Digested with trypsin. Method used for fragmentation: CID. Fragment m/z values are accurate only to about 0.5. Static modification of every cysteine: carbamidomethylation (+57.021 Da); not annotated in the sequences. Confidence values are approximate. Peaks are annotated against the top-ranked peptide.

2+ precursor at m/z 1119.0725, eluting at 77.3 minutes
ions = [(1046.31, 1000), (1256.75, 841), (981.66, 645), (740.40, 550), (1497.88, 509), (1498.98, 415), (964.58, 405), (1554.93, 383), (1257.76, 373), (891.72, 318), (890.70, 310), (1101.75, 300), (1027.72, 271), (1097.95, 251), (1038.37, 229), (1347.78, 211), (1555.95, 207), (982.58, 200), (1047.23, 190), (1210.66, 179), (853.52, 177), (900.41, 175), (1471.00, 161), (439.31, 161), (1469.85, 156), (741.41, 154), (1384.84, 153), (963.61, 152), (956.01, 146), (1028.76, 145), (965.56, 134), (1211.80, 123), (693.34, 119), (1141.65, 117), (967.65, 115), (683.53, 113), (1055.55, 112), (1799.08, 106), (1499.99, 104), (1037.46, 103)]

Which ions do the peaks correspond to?
439.31 (y3), 683.53 (y5), 740.40 (y6), 741.41 (y6 M+1), 853.52 (y7), 890.70 (b8), 963.61 (y8-H2O), 964.58 (y8-NH3), 965.56 (y8-NH3 M+1), 981.66 (y8), 982.58 (y8 M+1), 1027.72 (b9), 1028.76 (b9 M+1), 1046.31 (b18 2+), 1141.65 (b10), 1210.66 (y10), 1211.80 (y10 M+1), 1256.75 (b11), 1257.76 (b11 M+1), 1347.78 (y11), 1384.84 (b12), 1469.85 (a13), 1497.88 (b13), 1498.98 (b13 M+1), 1554.93 (b14), 1555.95 (b14 M+1), 1799.08 (b16)

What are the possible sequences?
ITLTSRAFHNDQLGPFYEK
Chance of being right: 99%
Runners-up: nothing close